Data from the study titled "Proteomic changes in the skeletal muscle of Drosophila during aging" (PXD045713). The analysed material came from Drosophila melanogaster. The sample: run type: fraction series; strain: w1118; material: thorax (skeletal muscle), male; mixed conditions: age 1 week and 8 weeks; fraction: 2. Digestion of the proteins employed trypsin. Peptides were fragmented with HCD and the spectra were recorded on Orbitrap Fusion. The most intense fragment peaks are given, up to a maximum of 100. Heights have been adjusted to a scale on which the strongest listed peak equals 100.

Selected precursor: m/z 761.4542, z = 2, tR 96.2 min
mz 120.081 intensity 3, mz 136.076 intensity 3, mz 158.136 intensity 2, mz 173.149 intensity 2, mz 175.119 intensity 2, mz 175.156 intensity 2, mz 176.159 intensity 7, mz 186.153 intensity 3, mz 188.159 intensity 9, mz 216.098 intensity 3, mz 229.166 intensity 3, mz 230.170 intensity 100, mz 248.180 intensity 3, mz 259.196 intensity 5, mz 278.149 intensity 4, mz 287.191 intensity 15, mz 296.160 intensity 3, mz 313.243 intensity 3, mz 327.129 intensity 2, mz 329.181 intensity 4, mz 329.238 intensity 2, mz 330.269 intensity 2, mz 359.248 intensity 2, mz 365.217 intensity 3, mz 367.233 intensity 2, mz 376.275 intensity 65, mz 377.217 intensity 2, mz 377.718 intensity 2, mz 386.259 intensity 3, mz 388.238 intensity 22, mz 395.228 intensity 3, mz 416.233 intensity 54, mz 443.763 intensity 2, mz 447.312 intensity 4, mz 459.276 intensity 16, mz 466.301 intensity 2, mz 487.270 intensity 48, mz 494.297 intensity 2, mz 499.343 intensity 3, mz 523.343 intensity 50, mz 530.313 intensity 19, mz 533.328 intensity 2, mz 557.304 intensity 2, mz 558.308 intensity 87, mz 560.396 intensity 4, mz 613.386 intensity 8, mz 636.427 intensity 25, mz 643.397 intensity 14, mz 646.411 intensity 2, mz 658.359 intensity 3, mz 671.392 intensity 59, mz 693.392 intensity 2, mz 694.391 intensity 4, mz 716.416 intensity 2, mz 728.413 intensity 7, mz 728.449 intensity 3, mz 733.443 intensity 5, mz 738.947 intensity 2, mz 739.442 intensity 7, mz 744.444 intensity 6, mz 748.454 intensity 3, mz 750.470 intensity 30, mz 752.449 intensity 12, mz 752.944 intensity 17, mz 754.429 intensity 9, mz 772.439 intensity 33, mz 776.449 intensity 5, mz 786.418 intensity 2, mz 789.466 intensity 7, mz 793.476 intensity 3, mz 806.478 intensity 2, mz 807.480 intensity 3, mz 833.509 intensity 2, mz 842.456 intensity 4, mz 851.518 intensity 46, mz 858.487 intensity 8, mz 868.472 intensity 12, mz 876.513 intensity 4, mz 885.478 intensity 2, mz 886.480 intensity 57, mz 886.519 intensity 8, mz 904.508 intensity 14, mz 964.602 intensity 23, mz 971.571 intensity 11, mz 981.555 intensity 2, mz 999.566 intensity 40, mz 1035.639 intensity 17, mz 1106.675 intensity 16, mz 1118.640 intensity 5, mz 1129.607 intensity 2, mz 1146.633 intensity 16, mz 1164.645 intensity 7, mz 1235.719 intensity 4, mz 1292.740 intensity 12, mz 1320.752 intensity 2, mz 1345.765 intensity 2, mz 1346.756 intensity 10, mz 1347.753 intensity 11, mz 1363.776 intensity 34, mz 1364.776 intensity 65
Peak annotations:
* 376.28 = y1 +K(tmt)
* 523.34 = y2 +F
* 636.43 = y3 +L
* 750.47 = y4 +N
* 851.52 = y5 +T
* 964.60 = y6 +L
* 1035.64 = y7 +A
* 1106.68 = y8 +A
* 1235.72 = y9 +E
* 287.19 = b1 +(tmt)-G
* 416.23 = b2 +E
* 487.27 = b3 +A
* 558.31 = b4 +A
* 671.39 = b5 +L
* 772.44 = b6 +T
* 886.48 = b7 +N
* 999.57 = b8 +L
* 1146.63 = b9 +F
* 359.25 = y1-NH3
* 733.44 = y4-NH3
* 833.51 = y5-H2O
* 754.43 = b6-H2O
* 868.47 = b7-H2O
* 981.56 = b8-H2O
* 1129.61 = b9-NH3
* 259.20 = a1
* 388.24 = a2
* 459.28 = a3
* 530.31 = a4
* 643.40 = a5
* 744.44 = a6
* 858.49 = a7
* 971.57 = a8
* 1118.64 = a9
* 752.45 = parent-H2O(2+)
* 752.94 = parent-NH3(2+)
* 216.10 = int(TN)
* 329.18 = int(LTN)
* 120.08 = imm F
* 230.17 = tag ion
Best hit: (tmt)-GEAALTNLFK(tmt)
Assignment confidence: 0.99
Alternative assignments: nothing close
Calculated monoisotopic mass: 1520.8968 Da
Mass error: -2.0 ppm